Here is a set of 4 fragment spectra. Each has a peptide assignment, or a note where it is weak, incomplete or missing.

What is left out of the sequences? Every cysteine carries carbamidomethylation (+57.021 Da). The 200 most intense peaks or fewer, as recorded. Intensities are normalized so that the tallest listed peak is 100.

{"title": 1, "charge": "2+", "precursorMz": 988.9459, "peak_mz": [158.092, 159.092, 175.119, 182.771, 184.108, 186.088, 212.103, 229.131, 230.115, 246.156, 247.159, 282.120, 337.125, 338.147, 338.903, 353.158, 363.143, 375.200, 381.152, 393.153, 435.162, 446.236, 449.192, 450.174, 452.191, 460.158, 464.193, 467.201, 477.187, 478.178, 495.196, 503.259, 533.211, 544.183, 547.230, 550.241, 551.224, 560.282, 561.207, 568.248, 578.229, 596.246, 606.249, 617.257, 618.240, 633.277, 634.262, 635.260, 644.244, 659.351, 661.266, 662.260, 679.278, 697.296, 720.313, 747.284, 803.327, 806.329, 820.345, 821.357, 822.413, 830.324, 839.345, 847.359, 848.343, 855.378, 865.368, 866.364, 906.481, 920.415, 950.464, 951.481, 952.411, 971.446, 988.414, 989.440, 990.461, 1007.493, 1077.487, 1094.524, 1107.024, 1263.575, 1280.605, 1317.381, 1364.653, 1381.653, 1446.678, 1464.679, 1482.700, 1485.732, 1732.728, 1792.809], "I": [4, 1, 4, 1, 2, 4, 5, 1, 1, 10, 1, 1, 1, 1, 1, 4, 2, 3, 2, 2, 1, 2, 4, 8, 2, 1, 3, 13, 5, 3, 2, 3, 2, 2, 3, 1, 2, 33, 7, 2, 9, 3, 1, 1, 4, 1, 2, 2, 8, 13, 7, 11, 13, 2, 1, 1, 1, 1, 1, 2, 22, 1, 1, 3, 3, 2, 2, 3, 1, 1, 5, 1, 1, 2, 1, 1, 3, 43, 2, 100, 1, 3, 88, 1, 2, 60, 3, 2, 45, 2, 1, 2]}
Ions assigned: -
Candidate: unassigned

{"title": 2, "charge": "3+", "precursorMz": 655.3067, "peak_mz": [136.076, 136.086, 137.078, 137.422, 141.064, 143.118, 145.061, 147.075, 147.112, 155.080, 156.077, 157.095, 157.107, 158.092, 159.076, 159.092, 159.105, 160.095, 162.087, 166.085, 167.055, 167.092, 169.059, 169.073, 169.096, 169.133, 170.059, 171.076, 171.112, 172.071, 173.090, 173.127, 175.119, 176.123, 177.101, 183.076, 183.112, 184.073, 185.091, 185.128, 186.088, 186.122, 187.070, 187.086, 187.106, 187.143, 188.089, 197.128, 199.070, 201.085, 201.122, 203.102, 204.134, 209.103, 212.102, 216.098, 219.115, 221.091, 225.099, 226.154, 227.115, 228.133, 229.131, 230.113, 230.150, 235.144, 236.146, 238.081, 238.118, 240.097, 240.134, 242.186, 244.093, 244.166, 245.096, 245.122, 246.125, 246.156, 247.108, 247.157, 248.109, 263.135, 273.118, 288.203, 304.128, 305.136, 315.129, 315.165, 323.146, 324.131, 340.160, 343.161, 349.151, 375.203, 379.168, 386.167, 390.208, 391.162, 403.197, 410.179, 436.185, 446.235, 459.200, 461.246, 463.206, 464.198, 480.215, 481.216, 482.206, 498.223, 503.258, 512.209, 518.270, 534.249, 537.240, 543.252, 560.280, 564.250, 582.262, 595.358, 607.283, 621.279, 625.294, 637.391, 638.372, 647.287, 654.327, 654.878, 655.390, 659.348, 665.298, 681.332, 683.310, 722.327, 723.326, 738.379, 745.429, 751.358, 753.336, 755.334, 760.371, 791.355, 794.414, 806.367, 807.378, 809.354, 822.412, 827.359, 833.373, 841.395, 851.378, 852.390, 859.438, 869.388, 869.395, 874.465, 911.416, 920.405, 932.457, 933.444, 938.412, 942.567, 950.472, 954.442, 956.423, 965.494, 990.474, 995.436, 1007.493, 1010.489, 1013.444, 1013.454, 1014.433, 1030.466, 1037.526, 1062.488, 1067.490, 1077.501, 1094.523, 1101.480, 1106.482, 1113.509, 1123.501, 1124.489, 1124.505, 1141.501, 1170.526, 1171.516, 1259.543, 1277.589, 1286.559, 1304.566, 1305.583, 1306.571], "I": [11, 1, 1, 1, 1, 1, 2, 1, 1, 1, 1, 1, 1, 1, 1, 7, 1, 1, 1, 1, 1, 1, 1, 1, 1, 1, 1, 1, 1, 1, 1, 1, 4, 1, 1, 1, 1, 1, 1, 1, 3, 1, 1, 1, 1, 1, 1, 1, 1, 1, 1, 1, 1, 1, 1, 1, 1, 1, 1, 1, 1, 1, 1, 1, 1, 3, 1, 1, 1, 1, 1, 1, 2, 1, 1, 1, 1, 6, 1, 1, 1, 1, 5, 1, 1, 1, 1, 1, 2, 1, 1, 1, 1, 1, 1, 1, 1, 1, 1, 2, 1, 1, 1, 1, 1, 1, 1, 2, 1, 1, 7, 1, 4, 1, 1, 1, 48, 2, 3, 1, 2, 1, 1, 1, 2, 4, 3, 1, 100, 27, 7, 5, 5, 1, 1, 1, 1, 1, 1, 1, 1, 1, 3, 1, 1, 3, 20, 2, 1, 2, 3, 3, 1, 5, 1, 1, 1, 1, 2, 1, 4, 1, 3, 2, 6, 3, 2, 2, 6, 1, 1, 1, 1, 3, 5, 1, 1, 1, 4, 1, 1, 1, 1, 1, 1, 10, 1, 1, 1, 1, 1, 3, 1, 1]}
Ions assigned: -
Candidate: unidentified

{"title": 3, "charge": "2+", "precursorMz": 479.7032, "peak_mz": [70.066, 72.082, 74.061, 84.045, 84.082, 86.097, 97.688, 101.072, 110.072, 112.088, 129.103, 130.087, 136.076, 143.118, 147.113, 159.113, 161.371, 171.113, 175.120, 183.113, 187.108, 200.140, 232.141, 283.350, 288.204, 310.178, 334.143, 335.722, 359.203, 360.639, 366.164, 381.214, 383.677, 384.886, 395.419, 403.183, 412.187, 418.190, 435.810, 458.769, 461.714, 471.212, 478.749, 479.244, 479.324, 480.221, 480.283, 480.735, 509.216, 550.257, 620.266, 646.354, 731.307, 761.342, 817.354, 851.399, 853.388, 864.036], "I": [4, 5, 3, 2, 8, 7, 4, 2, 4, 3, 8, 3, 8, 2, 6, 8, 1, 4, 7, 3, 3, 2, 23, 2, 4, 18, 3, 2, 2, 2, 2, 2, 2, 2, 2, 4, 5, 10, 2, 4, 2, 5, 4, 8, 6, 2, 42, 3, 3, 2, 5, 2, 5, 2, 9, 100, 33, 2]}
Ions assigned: -
Candidate: unidentified

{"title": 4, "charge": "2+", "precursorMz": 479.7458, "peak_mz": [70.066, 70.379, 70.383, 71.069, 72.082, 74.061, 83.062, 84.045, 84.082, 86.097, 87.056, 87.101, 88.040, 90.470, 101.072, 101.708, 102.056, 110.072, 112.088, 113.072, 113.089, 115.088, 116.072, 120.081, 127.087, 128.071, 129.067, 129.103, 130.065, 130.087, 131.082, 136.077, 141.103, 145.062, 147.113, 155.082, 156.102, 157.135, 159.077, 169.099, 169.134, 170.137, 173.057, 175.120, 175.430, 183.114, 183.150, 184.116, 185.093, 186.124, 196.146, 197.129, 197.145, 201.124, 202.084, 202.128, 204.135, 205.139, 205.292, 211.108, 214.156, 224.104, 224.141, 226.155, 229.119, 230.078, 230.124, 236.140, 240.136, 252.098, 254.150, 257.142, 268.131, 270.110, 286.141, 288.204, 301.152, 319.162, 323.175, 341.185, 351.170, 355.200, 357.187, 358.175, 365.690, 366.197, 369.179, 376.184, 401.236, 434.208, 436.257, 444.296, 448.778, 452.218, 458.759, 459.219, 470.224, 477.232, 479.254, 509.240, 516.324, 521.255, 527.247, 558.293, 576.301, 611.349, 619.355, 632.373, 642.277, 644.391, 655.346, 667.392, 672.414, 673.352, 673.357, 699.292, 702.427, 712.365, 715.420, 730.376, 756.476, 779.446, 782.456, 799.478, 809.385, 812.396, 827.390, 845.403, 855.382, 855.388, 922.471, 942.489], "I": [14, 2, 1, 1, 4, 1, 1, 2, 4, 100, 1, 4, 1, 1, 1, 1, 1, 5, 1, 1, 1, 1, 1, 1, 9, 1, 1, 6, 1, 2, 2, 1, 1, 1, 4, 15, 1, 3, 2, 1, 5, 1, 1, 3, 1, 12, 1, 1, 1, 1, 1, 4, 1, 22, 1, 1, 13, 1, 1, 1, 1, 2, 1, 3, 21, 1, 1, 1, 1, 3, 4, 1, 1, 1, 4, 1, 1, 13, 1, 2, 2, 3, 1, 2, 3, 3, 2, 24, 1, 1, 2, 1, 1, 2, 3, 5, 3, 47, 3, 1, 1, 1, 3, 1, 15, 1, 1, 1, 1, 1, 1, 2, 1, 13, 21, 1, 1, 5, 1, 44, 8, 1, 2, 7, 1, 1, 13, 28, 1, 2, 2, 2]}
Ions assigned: -
Candidate: no confident match

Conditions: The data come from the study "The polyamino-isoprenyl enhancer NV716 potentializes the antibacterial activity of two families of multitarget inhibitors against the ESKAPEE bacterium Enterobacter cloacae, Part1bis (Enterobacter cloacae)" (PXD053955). Source species: Enterobacter cloacae. The peptides come from proteins digested with trypsin. Which instrument? Q Exactive Plus. Fragments with a clear isotope pattern were recalculated as singly charged ions.